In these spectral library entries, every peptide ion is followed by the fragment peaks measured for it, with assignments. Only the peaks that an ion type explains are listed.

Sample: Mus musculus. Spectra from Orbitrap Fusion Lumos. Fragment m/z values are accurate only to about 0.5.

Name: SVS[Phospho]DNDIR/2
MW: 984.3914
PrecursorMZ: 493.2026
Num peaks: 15
159.08 100 a2
169.11 8 b2-H2O
175.15 31 y1
187.11 18 b2
270.24 7 y2-H2O
271.18 8 y2-NH3
288.25 72 y2
403.30 7 y3
444.44 9 p-H3PO4²⁺
517.29 19 y4
518.45 7 y4 iso1
632.38 10 y5
701.36 49 y6-H3PO4
702.34 21 y6-H3PO4 iso1
799.36 7 y6
Reliability: very high, 98%

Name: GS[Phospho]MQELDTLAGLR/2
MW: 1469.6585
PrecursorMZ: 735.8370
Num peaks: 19
175.10 47 y1
258.12 58 b3-H3PO4
345.33 34 y3
386.20 24 b4-H3PO4
399.27 11 y4-NH3
416.40 30 y4
417.30 11 y4 iso1
515.20 23 b5-H3PO4
529.30 27 y5
630.45 77 y6
631.47 19 y6 iso1
745.52 100 y7
746.51 20 y7 iso1
858.58 78 y8
859.52 32 y8 iso1
987.67 96 y9
988.74 38 y9 iso1
1115.68 38 y10
1116.59 13 y10 iso1
Reliability: very high, 99%

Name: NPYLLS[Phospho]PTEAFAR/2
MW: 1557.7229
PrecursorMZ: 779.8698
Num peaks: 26
136.07 100 imm Y
175.11 43 y1
184.10 21 a2
195.11 26 b2-NH3
212.15 33 b2
229.14 15 y2-NH3
357.19 34 b3-H2O
358.16 71 b3-NH3
375.18 81 b3
430.75 23 y8-H3PO4²⁺
447.25 15 y4-NH3
464.30 35 y4
465.16 14 y4 iso1
471.25 17 b4-NH3
487.29 18 y9-H3PO4²⁺
488.27 19 b4
593.36 18 y5
722.87 23 y12²⁺
791.41 79 y7
792.40 52 y7 iso1
860.44 53 y8-H3PO4
861.44 31 y8-H3PO4 iso1
973.56 93 y9-H3PO4
1086.61 79 y10-H3PO4
1087.63 43 y10-H3PO4 iso1
1249.71 17 y11-H3PO4
Reliability: very high, 99%